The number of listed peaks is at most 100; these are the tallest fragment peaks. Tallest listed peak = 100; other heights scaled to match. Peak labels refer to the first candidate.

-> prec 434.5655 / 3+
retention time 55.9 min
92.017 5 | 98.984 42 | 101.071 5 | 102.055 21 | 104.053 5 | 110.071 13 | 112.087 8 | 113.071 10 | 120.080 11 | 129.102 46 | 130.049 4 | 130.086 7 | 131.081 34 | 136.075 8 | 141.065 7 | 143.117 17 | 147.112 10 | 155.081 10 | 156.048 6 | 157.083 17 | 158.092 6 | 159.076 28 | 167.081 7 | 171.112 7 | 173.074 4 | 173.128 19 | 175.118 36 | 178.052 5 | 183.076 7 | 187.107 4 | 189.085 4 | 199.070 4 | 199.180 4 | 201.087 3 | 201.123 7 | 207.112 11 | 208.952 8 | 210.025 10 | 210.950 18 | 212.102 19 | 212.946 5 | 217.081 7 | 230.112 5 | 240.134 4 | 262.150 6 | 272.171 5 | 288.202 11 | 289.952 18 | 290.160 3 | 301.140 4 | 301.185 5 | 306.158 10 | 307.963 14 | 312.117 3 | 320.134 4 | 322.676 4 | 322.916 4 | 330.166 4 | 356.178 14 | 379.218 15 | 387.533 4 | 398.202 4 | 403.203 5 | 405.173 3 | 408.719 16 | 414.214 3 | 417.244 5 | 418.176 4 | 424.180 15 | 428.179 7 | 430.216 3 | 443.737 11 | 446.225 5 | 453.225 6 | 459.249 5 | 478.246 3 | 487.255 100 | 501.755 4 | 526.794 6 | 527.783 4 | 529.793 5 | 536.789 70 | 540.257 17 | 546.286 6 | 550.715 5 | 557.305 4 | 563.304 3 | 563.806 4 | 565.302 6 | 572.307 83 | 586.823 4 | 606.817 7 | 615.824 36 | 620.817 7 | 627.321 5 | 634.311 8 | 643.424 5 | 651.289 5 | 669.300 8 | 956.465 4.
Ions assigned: y(1) at 175.118, y(5)++ at 322.676, y(6)++ at 379.218, y(7)++ at 443.737, y(8)++ at 487.255, y(9)++ at 536.789, y(10)++ at 572.307, y(11)++ at 615.824, b(2) at 159.076, b(3) at 230.112, y(1)-NH3 at 158.092, y(5)-NH3 at 627.321, y(8)-H2O++ at 478.246, y(9)-H2O++ at 527.783, y(10)-H2O++ at 563.304, y(11)-H2O++ at 606.817, b(2)-H2O at 141.065, b(3)-H2O at 212.102, b(5)-H2O at 398.202, a(2) at 131.081, int AV-CO at 143.117, int AV at 171.112, int LS-CO at 173.128, int VS at 187.107, int SE-CO at 189.085, int SE-H2O at 199.070, int LS at 201.123, int SE at 217.081, int SEL at 330.166, immonium E at 102.055, immonium R-NH3 at 112.087, y(10)-H2O++ 13C at 563.806
Best match: ASAVSELSPRER - 0.99
Mods: none | Mass error: +0.9 ppm | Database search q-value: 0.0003 | Protein's organism: Homo sapiens | Order taken from the database: S8-E11

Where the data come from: The study covers Homo sapiens and Mus musculus. The protease here was trypsin. The experiment used Q Exactive as its mass spectrometer.